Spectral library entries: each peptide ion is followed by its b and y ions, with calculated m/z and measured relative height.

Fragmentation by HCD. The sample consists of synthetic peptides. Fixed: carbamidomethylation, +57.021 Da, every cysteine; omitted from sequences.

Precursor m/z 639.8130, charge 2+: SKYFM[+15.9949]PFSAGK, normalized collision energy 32
147.113=11% = y1
204.134=21% = y2
216.134=62% = b2
275.171=14% = y3
362.203=24% = y4
377.184=1% = y7++
379.198=31% = b3
450.718=1% = y8++
502.731=1% = b8++
509.272=5% = y5
526.266=8% = b4
532.250=2% = y9++
596.297=9% = y10++
606.325=100% = y6
673.301=7% = b5
753.360=20% = y7
770.354=1% = b6
900.428=31% = y8
917.423=2% = b7
1004.455=2% = b8
1063.492=38% = y9
1075.492=2% = b9
1132.513=2% = b10

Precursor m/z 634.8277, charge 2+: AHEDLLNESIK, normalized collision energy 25
147.113=10% = y1
209.103=100% = b2
260.197=4% = y2
338.146=28% = b3
347.229=8% = y3
453.173=9% = b4
461.717=2% = b8++
476.271=3% = y4
505.233=3% = b9++
566.257=12% = b5
590.314=13% = y5
599.309=70% = y10++
679.341=9% = b6
703.398=14% = y6
793.384=3% = b7
816.483=11% = y7
922.427=6% = b8
931.509=33% = y8
1009.458=6% = b9
1060.552=96% = y9
1122.543=4% = b10

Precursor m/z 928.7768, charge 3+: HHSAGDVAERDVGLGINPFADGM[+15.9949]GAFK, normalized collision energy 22
147.113=6% = y1
275.125=100% = b2
294.181=7% = y2
362.157=8% = b3
588.263=9% = b11++
605.243=12% = b6
626.297=24% = y6
722.850=10% = b14++
751.361=9% = b15++
807.903=21% = b16++
864.924=37% = b17++
1022.503=11% = b20++
1056.482=19% = y10
1080.017=29% = b21++
1090.544=8% = y21++
1170.525=8% = y11
1212.087=9% = y24++
1255.603=72% = y25++
1324.132=11% = y26++

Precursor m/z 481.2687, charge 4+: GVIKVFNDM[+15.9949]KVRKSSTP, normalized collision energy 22
116.071=36% = y1
157.097=9% = b2
270.181=2% = b3
350.531=3% = y9+++
388.873=1% = y10+++
497.345=2% = b5
525.292=3% = y9++
551.631=12% = y14+++
569.319=1% = b15+++
582.806=3% = y10++
589.326=96% = y15+++
603.001=100% = b16+++
639.827=3% = y11++
713.361=2% = y12++
762.896=7% = y13++
873.483=2% = b8

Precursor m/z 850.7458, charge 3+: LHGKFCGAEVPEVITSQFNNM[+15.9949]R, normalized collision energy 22
175.119=7% = y1
251.150=22% = b2
436.197=15% = y3
456.703=6% = y7++
500.737=24% = b9++
507.227=11% = y8++
550.271=69% = b10++
563.769=13% = y9++
598.798=11% = b11++
663.319=47% = b12++
697.309=52% = y5
712.853=71% = b13++
726.351=89% = y12++
743.366=7% = b6
769.395=48% = b14++
819.919=26% = b15++
825.367=32% = y6
863.435=7% = b16++
912.399=70% = y7
927.464=12% = b17++
1000.467=18% = b9
1013.447=97% = y8
1099.535=100% = b10
1126.531=45% = y9
1225.599=10% = y10
1451.695=32% = y12

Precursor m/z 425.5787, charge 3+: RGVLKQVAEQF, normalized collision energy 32
166.086=100% = y1
214.130=1% = b2
277.692=1% = b5++
294.145=1% = y2
313.198=19% = b3
341.722=18% = b6++
391.256=38% = b7++
426.282=73% = b4
426.774=8% = b8++
491.296=9% = b9++
554.377=36% = b5
682.436=17% = b6
781.504=5% = b7
852.541=1% = b8
981.584=1% = b9

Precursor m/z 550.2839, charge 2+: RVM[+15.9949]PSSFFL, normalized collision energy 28
132.102=20% = y1
256.177=1% = b2
279.170=31% = y2
294.152=3% = b5++
337.668=1% = b6++
403.212=11% = b3
411.202=1% = b7++
426.239=1% = y3
484.737=2% = b8++
587.297=5% = b5
674.329=19% = b6
697.356=3% = y6
821.397=100% = b7
968.466=33% = b8

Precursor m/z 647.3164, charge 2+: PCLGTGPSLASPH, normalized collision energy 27
156.077=21% = y1
253.130=74% = y2
258.091=100% = b2
340.162=27% = y3
371.175=43% = b3
411.199=17% = y4
428.196=15% = b4
433.722=1% = y9++
462.233=1% = y10++
518.775=1% = y11++
524.283=6% = y5
529.244=14% = b5
586.265=6% = b6
598.790=17% = y12++
611.315=3% = y6
708.367=27% = y7
765.389=43% = y8
770.350=4% = b8
866.437=22% = y9
883.434=7% = b9
923.458=66% = y10
954.471=10% = b10
1036.542=59% = y11
1041.503=17% = b11
1138.556=3% = b12
1196.573=10% = y12

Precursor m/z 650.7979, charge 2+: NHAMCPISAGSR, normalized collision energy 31
175.119=12% = y1
252.109=90% = b2
319.172=2% = y3
323.146=58% = b3
454.187=13% = b4
477.242=10% = y5
593.776=25% = y11++
614.217=8% = b5
687.378=59% = y7
847.409=54% = y8
978.450=86% = y9
1049.487=100% = y10

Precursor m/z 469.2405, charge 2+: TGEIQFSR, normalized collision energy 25
159.076=45% = b2
175.119=11% = y1
262.151=17% = y2
269.143=3% = y4++
288.119=78% = b3
325.685=10% = y5++
390.206=3% = y6++
401.203=16% = b4
409.219=50% = y3
418.717=3% = y7++
529.262=5% = b5
537.278=100% = y4
650.362=80% = y5
676.330=1% = b6
763.362=1% = b7
779.405=36% = y6
836.426=32% = y7